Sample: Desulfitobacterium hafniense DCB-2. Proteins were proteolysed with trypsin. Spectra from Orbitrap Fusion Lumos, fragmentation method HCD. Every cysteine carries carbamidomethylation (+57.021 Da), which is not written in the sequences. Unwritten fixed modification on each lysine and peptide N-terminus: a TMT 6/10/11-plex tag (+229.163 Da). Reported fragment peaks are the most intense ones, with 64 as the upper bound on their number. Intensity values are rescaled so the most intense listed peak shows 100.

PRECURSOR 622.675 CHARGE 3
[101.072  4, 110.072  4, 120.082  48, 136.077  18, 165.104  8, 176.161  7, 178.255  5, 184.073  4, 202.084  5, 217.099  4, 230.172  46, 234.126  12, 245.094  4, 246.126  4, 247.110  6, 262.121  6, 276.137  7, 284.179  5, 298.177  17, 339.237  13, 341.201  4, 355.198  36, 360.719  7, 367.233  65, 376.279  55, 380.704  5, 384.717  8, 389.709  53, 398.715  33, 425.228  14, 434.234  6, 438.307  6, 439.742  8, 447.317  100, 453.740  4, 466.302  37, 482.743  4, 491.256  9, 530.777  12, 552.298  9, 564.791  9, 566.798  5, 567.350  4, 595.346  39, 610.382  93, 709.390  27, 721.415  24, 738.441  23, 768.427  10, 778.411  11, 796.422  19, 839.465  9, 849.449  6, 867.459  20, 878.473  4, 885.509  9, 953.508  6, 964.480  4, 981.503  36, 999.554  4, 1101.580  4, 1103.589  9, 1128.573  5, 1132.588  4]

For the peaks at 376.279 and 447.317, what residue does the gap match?
A gap of 71.038 fits alanine (A), residue mass 71.037.

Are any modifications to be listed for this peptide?
No modification to report.

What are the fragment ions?
y1 +K 376.28
y2 +A 447.32
y3 +Y 610.38
y4 +Q 738.44
y5 +F 885.51
y6 +N 999.55
b1 +H 367.23
b2 +V 466.30
b3 +E 595.35
b3 2+ 298.18
b4 +N 709.39
b4 2+ 355.20
b5 +S 796.42
b5 2+ 398.72
b6 +A 867.46
b6 2+ 434.23
b7 +N 981.50
b7 2+ 491.26
b8 +F 1128.57
b8 2+ 564.79
y4-NH3 721.42
b5-H2O 778.41
b5-H2O 2+ 389.71
b6-H2O 849.45
b6-H2O 2+ 425.23
b7-NH3 964.48
b7-NH3 2+ 482.74
a1 339.24
a2 438.31
a3 567.35
a5 768.43
a6 839.47
a7 953.51
int(NS-H2O) 184.07
int(NS) 202.08
int(NF-CO) 234.13
int(NF) 262.12
int(FQ) 276.14
immonium Q 101.07
immonium H 110.07
immonium F 120.08
immonium Y 136.08
tag ion 230.17

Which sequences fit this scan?
HVENSANFQYAK, probability 0.99

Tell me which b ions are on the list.
b1, b2, b3, b4, b5, b6, b7 and b8.

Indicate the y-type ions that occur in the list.
y1, y2, y3, y4, y5 and y6.